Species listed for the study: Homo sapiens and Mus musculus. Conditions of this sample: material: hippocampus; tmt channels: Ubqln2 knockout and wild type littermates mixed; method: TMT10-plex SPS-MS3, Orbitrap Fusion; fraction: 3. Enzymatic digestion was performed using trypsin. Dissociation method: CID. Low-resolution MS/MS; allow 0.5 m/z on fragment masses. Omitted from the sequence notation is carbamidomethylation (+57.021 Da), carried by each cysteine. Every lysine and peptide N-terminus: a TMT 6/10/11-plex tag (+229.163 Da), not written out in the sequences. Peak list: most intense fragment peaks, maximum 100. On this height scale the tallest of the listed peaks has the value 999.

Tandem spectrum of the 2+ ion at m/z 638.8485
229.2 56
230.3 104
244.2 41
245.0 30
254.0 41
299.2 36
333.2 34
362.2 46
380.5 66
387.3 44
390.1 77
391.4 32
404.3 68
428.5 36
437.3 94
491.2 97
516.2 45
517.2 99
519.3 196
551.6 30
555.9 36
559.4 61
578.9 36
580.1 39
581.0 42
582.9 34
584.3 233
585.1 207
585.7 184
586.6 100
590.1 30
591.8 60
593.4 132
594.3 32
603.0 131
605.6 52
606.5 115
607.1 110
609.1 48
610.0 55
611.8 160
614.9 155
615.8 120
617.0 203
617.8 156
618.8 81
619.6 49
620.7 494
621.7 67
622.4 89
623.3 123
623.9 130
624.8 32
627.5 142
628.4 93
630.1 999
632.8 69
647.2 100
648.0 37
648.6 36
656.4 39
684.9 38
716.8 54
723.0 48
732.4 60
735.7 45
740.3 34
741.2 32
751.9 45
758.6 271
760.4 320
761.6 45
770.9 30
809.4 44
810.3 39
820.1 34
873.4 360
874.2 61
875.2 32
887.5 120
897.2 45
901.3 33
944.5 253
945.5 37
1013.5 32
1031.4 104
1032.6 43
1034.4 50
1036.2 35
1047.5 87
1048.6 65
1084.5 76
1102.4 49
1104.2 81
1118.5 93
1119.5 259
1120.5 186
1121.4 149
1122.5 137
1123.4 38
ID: CEQLLASAR
Confidence: very strong, 99%
Chemical formula: C50[13C]4H94N15[15N]O17S
Calculated monoisotopic mass: 1275.6808 Da
Error: +1.3 ppm
Protein match: FK506-binding protein 15 (Fkbp15, Q6P9Q6)
Order taken from the database: A8-R9
Assignments:
630.1: parent-H2O++
873.4: b5
760.4: b4
758.6: y7
944.5: b6
519.3: b2
887.5: y8
1031.4: b7
647.2: b3
517.2: y5
491.2: a2
390.1: b1
1084.5: b8-H2O
404.3: y4
874.2: b5 isotope
229.2: y2-NH3
362.2: a1
761.6: b4 isotope
387.3: y4-NH3
1032.6: b7 isotope
945.5: b6 isotope
333.2: y3
1013.5: b7-H2O